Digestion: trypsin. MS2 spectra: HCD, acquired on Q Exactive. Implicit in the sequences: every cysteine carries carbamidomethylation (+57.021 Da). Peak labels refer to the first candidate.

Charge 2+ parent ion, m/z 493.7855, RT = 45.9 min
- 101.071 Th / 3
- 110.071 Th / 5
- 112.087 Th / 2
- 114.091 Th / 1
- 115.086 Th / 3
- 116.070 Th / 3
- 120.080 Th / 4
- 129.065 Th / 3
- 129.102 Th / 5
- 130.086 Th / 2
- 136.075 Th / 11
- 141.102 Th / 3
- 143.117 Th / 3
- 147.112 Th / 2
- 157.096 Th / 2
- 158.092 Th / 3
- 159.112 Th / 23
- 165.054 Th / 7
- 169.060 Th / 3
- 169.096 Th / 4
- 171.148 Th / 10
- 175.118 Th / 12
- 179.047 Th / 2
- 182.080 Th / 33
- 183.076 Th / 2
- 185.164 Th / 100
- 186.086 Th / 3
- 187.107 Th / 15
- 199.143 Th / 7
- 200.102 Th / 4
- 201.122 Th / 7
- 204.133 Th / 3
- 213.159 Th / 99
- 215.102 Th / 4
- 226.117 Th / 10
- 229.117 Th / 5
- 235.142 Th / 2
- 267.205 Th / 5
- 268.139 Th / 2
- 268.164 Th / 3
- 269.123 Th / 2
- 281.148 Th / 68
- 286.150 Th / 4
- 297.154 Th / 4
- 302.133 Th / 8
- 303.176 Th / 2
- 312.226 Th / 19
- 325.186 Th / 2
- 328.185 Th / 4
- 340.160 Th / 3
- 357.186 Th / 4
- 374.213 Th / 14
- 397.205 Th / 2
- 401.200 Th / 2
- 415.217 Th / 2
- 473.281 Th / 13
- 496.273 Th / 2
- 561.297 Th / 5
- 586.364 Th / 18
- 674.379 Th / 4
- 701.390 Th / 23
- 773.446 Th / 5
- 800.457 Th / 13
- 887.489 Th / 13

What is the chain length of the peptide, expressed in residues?
9 amino acid residues.

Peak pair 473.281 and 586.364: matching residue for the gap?
The residue matching the gap of 113.083 is leucine or isoleucine (L/I), residue mass 113.084.

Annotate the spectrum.
- 101.07: imm Q
- 112.09: imm R-NH3
- 158.09: y1-NH3
- 159.11: a2
- 169.10: b2-H2O
- 175.12: y1
- 187.11: b2
- 268.16: b3-H2O
- 286.15: y2-NH3
- 302.13: internal SVD
- 303.18: y2
- 328.19: internal VDL
- 357.19: y3-NH3
- 374.21: y3
- 401.20: b4
- 415.22: internal SVDL
- 473.28: y4
- 496.27: b5-H2O
- 586.36: y5
- 701.39: y6
- 800.46: y7
- 887.49: y8

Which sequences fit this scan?
VSVDLVAQR
Confidence: almost certain

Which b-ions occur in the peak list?
b2 and b4.

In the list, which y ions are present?
y1, y2, y3, y4, y5, y6, y7 and y8.